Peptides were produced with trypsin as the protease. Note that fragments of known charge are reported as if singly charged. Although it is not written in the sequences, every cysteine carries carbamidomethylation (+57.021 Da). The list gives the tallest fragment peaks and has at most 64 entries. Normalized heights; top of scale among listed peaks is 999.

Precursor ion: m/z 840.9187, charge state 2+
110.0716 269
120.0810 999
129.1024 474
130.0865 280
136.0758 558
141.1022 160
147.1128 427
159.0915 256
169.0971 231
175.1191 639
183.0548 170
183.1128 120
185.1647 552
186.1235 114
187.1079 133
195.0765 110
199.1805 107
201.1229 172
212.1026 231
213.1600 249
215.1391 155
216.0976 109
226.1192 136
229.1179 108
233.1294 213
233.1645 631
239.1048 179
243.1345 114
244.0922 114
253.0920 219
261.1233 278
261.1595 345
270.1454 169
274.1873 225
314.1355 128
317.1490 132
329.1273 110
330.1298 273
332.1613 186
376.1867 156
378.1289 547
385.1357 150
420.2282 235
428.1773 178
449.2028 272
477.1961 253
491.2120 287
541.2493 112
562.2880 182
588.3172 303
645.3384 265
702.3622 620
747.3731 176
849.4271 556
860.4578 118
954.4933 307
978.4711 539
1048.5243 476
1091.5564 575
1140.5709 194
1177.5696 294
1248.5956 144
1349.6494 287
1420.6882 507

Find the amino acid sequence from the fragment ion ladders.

With a charge of 2+, the precursor at m/z 840.9187 amounts to 1679.823 Da as a neutral molecule.

Starting from water plus a proton (19.018), the y series reads from the C-terminus:
y1 147.1128: +128.0950 = K
y3 420.2282: +273.1154 = tentatively C(+57.02) + L/I, or S + W, order unknown
y5 588.3172: +168.0890 = tentatively A + P, order unknown
y6 645.3384: +57.0212 = G
y7 702.3622: +57.0238 = G
y8 849.4271: +147.0649 = F
y9 978.4711: +129.0440 = E
y10 1091.5564: +113.0853 = L/I
y ion 1420.6882: +329.1318 = unidentified residues
From the last y ion to the intact peptide (MH+): 260.14 = tentatively F + L/I, order unknown

b ladder from the N-terminus, baseline proton = 1.007:
b2 261.1595: +260.1522 = tentatively F + L/I, order unknown
b3 376.1867: +115.0272 = D
b4 491.2120: +115.0253 = D

From b 491.2120, y 1091.5564 and the neutral mass: 99.07 = V

Together the steps give (260.1522 Da)DDVLEFGG(168.0890 Da)(273.1154 Da)K, with each open stretch written as its mass. I and L are not distinguished.

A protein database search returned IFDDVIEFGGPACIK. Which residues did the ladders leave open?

IF weighs 260.152, for the gap of 260.1522.
PA weighs 168.090, for the gap of 168.0890.
C[Carbamidomethyl]I weighs 273.115, for the gap of 273.1154.
Calculated mass 1679.823 Da; observed 1679.823 Da.

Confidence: 0.99
Peak annotations: 120.0810: imm. F, 129.1024: y1-H2O, 130.0865: y1-NH3, 147.1128: y1, 212.1026: int. GGP, 226.1192: int. GPA, 233.1645: a2, 261.1595: b2, 329.1273: int. PAC, 330.1298: int. DDV, 376.1867: b3, 378.1289: int. FDD, 420.2282: y3, 477.1961: int. FDDV, 491.2120: b4, 588.3172: y5, 645.3384: y6, 702.3622: y7, 849.4271: y8, 978.4711: y9, 1091.5564: y10, 1420.6882: y13